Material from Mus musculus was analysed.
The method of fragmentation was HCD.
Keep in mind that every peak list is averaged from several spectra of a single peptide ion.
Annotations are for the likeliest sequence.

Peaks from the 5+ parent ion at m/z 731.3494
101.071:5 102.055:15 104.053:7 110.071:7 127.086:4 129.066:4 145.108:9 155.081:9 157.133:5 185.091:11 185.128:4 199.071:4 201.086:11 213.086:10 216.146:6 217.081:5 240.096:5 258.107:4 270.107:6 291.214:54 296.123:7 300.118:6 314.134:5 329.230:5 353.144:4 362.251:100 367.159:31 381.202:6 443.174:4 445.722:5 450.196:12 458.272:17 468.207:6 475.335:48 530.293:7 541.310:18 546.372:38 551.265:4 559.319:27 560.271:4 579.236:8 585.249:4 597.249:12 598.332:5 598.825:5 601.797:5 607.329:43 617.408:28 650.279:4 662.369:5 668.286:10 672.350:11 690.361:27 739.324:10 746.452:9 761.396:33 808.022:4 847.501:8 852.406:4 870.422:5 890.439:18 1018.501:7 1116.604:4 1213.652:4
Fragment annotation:
362.251 → y2
291.214 → y1
475.335 → y3
607.329 → y11^2
546.372 → y4
761.396 → b6
367.159 → internal-PGPD
617.408 → y5
559.319 → b4
690.361 → b5
541.310 → b4-18
890.439 → b7
458.272 → b3
102.055 → immonium E
597.249 → internal-PGPDTE
185.091 → internal-PS
672.350 → b5-18
201.086 → internal-AE
213.086 → internal-PD
145.108 → tag ion
155.081 → internal-PG
746.452 → y6
847.501 → y7
296.123 → internal-PDT-18
530.293 → y9^2
110.071 → immonium H
104.053 → immonium M
1018.501 → b8
468.207 → internal-PGPDT
216.146 → b1
270.107 → internal-GPD
240.096 → internal-EQ-18
870.422 → b15-98^2
217.081 → internal-TD
157.133 → internal-AL-28
329.230 → b2
314.134 → internal-PDT
101.071 → immonium Q
662.369 → a5
1213.652 → y11
1116.604 → y10
585.249 → internal-PDTEAA
185.128 → internal-AL
199.071 → internal-TD-18
443.174 → internal-PDTE
127.086 → internal-PG-28
258.107 → internal-EQ
What it could be:
#1 [iTRAQ4plex]-ALETMAEQTTDVVHS[Phospho]PSTDTTPGPDTEAALAK[iTRAQ4plex] | low
#2 [iTRAQ4plex]-ALETMAEQT[Phospho]TDVVHSPSTDTTPGPDTEAALAK[iTRAQ4plex] | very low
#3 [iTRAQ4plex]-ALETMAEQTT[Phospho]DVVHSPSTDTTPGPDTEAALAK[iTRAQ4plex] | very low
Protein's organism: Mus musculus